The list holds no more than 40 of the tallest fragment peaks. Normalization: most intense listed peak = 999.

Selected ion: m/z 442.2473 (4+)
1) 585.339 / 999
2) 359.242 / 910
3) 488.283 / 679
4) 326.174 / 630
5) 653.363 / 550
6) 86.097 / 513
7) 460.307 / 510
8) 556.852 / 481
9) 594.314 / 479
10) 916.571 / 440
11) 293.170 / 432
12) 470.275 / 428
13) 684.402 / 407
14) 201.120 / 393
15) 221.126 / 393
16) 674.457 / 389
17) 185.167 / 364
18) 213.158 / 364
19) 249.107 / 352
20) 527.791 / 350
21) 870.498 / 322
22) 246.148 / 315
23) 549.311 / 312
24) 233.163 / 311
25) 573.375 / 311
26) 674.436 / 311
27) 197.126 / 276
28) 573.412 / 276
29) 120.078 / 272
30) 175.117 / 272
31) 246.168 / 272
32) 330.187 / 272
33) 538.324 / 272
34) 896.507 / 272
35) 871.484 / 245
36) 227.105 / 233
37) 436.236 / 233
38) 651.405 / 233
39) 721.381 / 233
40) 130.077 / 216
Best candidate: VTFLGLQHWVPELAR
Probability: 0.99
Modifications: none
Molecular formula: C84H128N22O20
Mass error: -4.2 ppm
Matched intensity: 47%
Bond coverage: 8 of 14
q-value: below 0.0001
Neutral mass: 1764.960 Da
Residues whose order the peaks leave open: V1-T2, F3-L4, G5-H8, L13-A14
Ion assignments:
1) 585.339 / 999 <y5>
2) 359.242 / 910 <y3>
3) 488.283 / 679 <y4>
4) 326.174 / 630 <VPE internal>
5) 653.363 / 550 <y11++>
6) 86.097 / 513 <imm L/I>
7) 460.307 / 510 <unknown>
8) 556.852 / 481 <unknown>
9) 594.314 / 479 <unknown>
10) 916.571 / 440 <unknown>
11) 293.170 / 432 <y5++>
12) 470.275 / 428 <y4-H2O>
13) 684.402 / 407 <y6>
14) 201.120 / 393 <b2>
15) 221.126 / 393 <unknown>
16) 674.457 / 389 <unknown>
17) 185.167 / 364 <unknown>
18) 213.158 / 364 <unknown>
19) 249.107 / 352 <unknown>
20) 527.791 / 350 <unknown>
21) 870.498 / 322 <y7>
22) 246.148 / 315 <unknown>
23) 549.311 / 312 <unknown>
24) 233.163 / 311 <unknown>
25) 573.375 / 311 <unknown>
26) 674.436 / 311 <unknown>
27) 197.126 / 276 <unknown>
28) 573.412 / 276 <unknown>
29) 120.078 / 272 <unknown>
30) 175.117 / 272 <y1>
31) 246.168 / 272 <unknown>
32) 330.187 / 272 <b3-H2O>
33) 538.324 / 272 <unknown>
34) 896.507 / 272 <b8>
35) 871.484 / 245 <unknown>
36) 227.105 / 233 <PE internal>
37) 436.236 / 233 <unknown>
38) 651.405 / 233 <unknown>
39) 721.381 / 233 <unknown>
40) 130.077 / 216 <unknown>

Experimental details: The material is from Homo sapiens. Conditions of this sample: strain: induced pluripotent stem cell line 606A1, passage 46; material: cell lysate. Peptides were produced with trypsin as the protease. Instrument = TripleTOF 5600.